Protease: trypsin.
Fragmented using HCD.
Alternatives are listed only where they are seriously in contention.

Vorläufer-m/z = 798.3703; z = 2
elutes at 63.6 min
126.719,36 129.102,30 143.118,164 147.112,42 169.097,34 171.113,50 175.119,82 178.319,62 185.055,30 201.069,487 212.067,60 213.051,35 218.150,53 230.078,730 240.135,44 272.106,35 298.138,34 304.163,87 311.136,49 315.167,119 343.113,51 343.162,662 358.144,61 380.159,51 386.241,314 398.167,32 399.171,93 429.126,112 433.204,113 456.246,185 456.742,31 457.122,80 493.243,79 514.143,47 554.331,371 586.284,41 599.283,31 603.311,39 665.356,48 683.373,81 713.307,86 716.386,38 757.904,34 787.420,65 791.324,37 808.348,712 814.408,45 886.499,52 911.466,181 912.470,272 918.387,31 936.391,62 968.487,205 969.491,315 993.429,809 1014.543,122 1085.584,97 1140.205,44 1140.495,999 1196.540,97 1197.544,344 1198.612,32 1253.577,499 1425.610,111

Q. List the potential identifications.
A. DNILFGQPYDEER
Assignment confidence: almost certain

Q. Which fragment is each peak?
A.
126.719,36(?) 129.102,30(?) 143.118,164(?) 147.112,42(?) 169.097,34(?) 171.113,50(?) 175.119,82(y(1)) 178.319,62(?) 185.055,30(?) 201.069,487(?) 212.067,60(b(2)-H2O) 213.051,35(b(2)-NH3) 218.150,53(?) 230.078,730(b(2)) 240.135,44(?) 272.106,35(?) 298.138,34(?) 304.163,87(y(2)) 311.136,49(?) 315.167,119(a(3)) 343.113,51(?) 343.162,662(b(3)) 358.144,61(?) 380.159,51(?) 386.241,314(?) 398.167,32(?) 399.171,93(?) 429.126,112(?) 433.204,113(y(3)) 456.246,185(b(4)) 456.742,31(?) 457.122,80(?) 493.243,79(?) 514.143,47(?) 554.331,371(?) 586.284,41(b(5)-NH3) 599.283,31(?) 603.311,39(b(5)) 665.356,48(?) 683.373,81(?) 713.307,86(?) 716.386,38(?) 757.904,34(?) 787.420,65(?) 791.324,37(y(6)-NH3) 808.348,712(y(6)) 814.408,45(?) 886.499,52(?) 911.466,181(?) 912.470,272(?) 918.387,31(?) 936.391,62(?) 968.487,205(?) 969.491,315(?) 993.429,809(y(8)) 1014.543,122(?) 1085.584,97(?) 1140.205,44(?) 1140.495,999(y(9)) 1196.540,97(?) 1197.544,344(?) 1198.612,32(?) 1253.577,499(y(10)) 1425.610,111(?)